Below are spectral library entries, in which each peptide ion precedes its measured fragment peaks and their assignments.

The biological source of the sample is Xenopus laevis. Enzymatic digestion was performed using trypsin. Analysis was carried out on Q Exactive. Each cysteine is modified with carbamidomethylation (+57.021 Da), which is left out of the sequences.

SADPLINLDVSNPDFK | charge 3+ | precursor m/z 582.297
129.066 : 0.09
129.102 : 1.00 [y1-H2O]
130.066 : 0.11
130.087 : 0.28 [y1-NH3]
131.082 : 0.33 [a2]
133.043 : 0.13
133.086 : 0.39
136.076 : 0.79
139.073 : 0.11
141.102 : 0.12
143.118 : 0.14
147.113 : 0.31 [y1]
151.073 : 0.14
155.082 : 0.12
157.097 : 0.13
157.133 : 0.09
158.092 : 0.11
159.076 : 0.26 [b2]
159.092 : 0.23
160.043 : 0.21
167.082 : 0.10
169.097 : 0.10
169.134 : 0.11
173.129 : 0.26
175.119 : 0.49
178.053 : 0.68
183.113 : 0.21
183.149 : 0.42
185.092 : 0.17
185.165 : 0.17
187.108 : 0.17
187.144 : 0.10
197.129 : 0.23
199.180 : 0.24
200.139 : 0.20
201.123 : 0.32
210.025 : 0.43
211.144 : 0.42
213.087 : 0.28
215.139 : 0.15
226.119 : 0.13
227.176 : 0.11
228.134 : 0.25
229.117 : 0.12
233.129 : 0.11
233.164 : 0.21
235.106 : 0.16
242.150 : 0.14
272.173 : 0.13
274.098 : 0.11
294.181 : 0.38 [y2]
326.170 : 0.12 [internal DPL]
343.162 : 0.11 [a4]
360.155 : 0.10 [internal PDF]
369.178 : 0.12
371.157 : 0.11 [b4]
419.235 : 0.10
484.239 : 0.15 [b5]
506.262 : 0.35 [y4]
597.327 : 0.10 [b6]
707.337 : 0.21 [y6]
806.404 : 0.14 [y7]
921.427 : 0.12 [y8]
951.518 : 0.12
Match probability: 99%

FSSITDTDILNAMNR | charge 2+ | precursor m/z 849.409
120.081 : 1.00 [imm(F)]
129.066 : 0.05
129.102 : 0.40
130.087 : 0.07
133.086 : 0.15
136.076 : 0.22
141.102 : 0.05
143.118 : 0.05
147.113 : 0.09
155.081 : 0.15
155.117 : 0.04
157.097 : 0.08
158.092 : 0.05 [y1-NH3]
167.081 : 0.04
169.097 : 0.09
169.134 : 0.05
171.113 : 0.05
173.128 : 0.14
175.119 : 0.20 [y1]
178.053 : 0.10
183.113 : 0.07
183.149 : 0.09
185.092 : 0.06
186.088 : 0.04
197.129 : 0.07
199.181 : 0.04
200.139 : 0.04
201.123 : 0.12
207.112 : 0.06 [a2]
210.025 : 0.08
211.144 : 0.04
212.103 : 0.05
215.139 : 0.05
217.082 : 0.04
217.098 : 0.08 [b2-H2O]
226.119 : 0.07
226.154 : 0.04
228.134 : 0.04
231.114 : 0.06
233.130 : 0.06
233.165 : 0.37
235.106 : 0.05 [b2]
240.134 : 0.05
246.091 : 0.08
261.160 : 0.16
268.165 : 0.15
286.116 : 0.08
288.203 : 0.09
304.129 : 0.15 [b3-H2O]
330.181 : 0.19
348.193 : 0.06
491.239 : 0.05 [y4]
588.317 : 0.05
605.282 : 0.08 [y5]
675.341 : 0.13
718.364 : 0.09 [y6]
788.425 : 0.06
831.454 : 0.08 [y7]
902.470 : 0.09
946.474 : 0.04 [y8]
1047.525 : 0.06 [y9]
1112.609 : 0.09
1162.549 : 0.05 [y10]
1263.596 : 0.07 [y11]
Match probability: 99%

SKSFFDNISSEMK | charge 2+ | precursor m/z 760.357
110.072 : 0.08
115.021 : 0.05
116.070 : 0.03
119.049 : 0.07
120.081 : 0.40 [imm(F)]
127.087 : 0.02
129.066 : 0.03
129.102 : 1.00 [y1-H2O]
130.086 : 0.09 [y1-NH3]
133.042 : 0.05
133.076 : 0.07
133.086 : 0.05
136.076 : 0.71
147.113 : 0.11 [y1]
155.081 : 0.09
157.134 : 0.18
158.092 : 0.03
159.092 : 0.06
160.043 : 0.03
169.098 : 0.03
169.134 : 0.03
171.112 : 0.06
175.119 : 0.13
178.052 : 0.13
181.060 : 0.03
181.097 : 0.07
185.128 : 0.22
185.165 : 0.03
197.128 : 0.03
198.123 : 0.11 [b2-H2O]
199.107 : 0.05 [b2-NH3]
207.112 : 0.03
210.025 : 0.06
216.134 : 0.24 [b2]
228.133 : 0.03
230.078 : 0.06
235.143 : 0.03
252.036 : 0.07
263.138 : 0.03
270.108 : 0.41
278.152 : 0.11 [y2]
283.143 : 0.20
284.197 : 0.08
292.129 : 0.12
299.172 : 0.03
303.168 : 0.03 [b3]
309.154 : 0.03
311.138 : 0.03
349.150 : 0.03
355.197 : 0.10
363.166 : 0.10
369.184 : 0.03
389.185 : 0.03 [y3-H2O]
391.198 : 0.03
449.189 : 0.02
494.224 : 0.03 [y4]
553.344 : 0.06
581.257 : 0.07 [y5]
612.252 : 0.08
808.382 : 0.03 [y7]
956.002 : 0.08
1070.469 : 0.03 [y9]
1223.635 : 0.03
1304.562 : 0.06 [y11]
Match probability: 99%

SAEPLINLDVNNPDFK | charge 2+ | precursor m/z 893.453
129.102 : 0.60 [y1-H2O]
130.065 : 0.13
130.086 : 0.16 [y1-NH3]
131.081 : 0.25 [a2]
133.043 : 0.20
133.086 : 0.55
136.076 : 0.66
137.060 : 0.06
147.112 : 0.23 [y1]
155.070 : 0.19
155.081 : 0.07
158.092 : 0.06
159.076 : 0.31 [b2]
159.092 : 0.18
160.043 : 0.24
165.102 : 0.06
169.134 : 0.12
173.128 : 0.13
175.119 : 0.40
176.020 : 0.13
177.112 : 0.06
178.053 : 1.00
181.097 : 0.12
183.113 : 0.11
183.150 : 0.57
185.092 : 0.06
197.128 : 0.14
199.108 : 0.10
199.181 : 0.17
201.123 : 0.18
207.113 : 0.10
210.025 : 0.66
211.144 : 0.60
212.102 : 0.17
213.087 : 0.14
214.119 : 0.10
215.139 : 0.11
226.119 : 0.19
227.102 : 0.26
227.176 : 0.09
228.133 : 0.20
229.118 : 0.10
232.141 : 0.06
235.108 : 0.11
246.124 : 0.11
249.159 : 0.12
252.035 : 0.13
274.120 : 0.11
288.118 : 0.11 [b3]
294.182 : 0.36 [y2]
332.124 : 0.10
341.145 : 0.09
360.157 : 0.11
506.263 : 0.38 [y4]
562.266 : 0.10
567.281 : 0.07
734.348 : 0.10 [y6]
833.417 : 0.11 [y7]
919.434 : 0.17
948.447 : 0.20 [y8]
1158.558 : 0.06 [y10-NH3]
1175.572 : 0.18 [y10]
1258.690 : 0.10
1288.651 : 0.12 [y11]
Match probability: 99%

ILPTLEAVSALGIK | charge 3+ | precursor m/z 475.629
99.044 : 0.06
101.060 : 0.02
102.055 : 0.06 [imm(E)]
109.065 : 0.04
111.044 : 0.06
113.060 : 0.06
115.021 : 0.09
117.001 : 0.13
119.016 : 0.05
120.081 : 0.05
123.081 : 0.04
123.117 : 0.05
125.059 : 0.02
129.102 : 0.09 [y1-H2O]
130.086 : 0.07 [y1-NH3]
131.070 : 0.05
131.081 : 0.02
133.086 : 1.00
137.060 : 0.04
139.529 : 0.08
143.118 : 0.08
147.113 : 0.14 [y1]
150.988 : 0.02
155.070 : 0.05
157.134 : 0.04
159.076 : 0.02
160.042 : 0.12
171.113 : 0.12
177.112 : 0.24
178.053 : 0.17
181.097 : 0.16
184.073 : 0.05
187.043 : 0.03
187.144 : 0.06
192.999 : 0.02
195.123 : 0.02
199.110 : 0.08
199.180 : 0.28 [a2]
202.107 : 0.10
210.026 : 0.08
215.139 : 0.03
227.140 : 0.02
227.175 : 0.09 [b2]
242.150 : 0.02 [internal ALG]
243.134 : 0.02
260.195 : 0.04 [y2]
283.176 : 0.02
294.181 : 0.08 [internal LPT-H2O]
311.170 : 0.04
312.190 : 0.04 [internal LPT]
314.171 : 0.04 [internal LEA]
317.217 : 0.11 [y3]
329.181 : 0.08 [internal AVSA]
414.271 : 0.02
423.224 : 0.02
425.274 : 0.02 [b4]
430.301 : 0.11 [y4]
441.234 : 0.07 [internal PTLE]
459.281 : 0.03
501.336 : 0.06 [y5]
512.270 : 0.06 [internal PTLEA]
588.370 : 0.26 [y6]
687.434 : 0.05 [y7]
758.473 : 0.04 [y8]
Match probability: 99%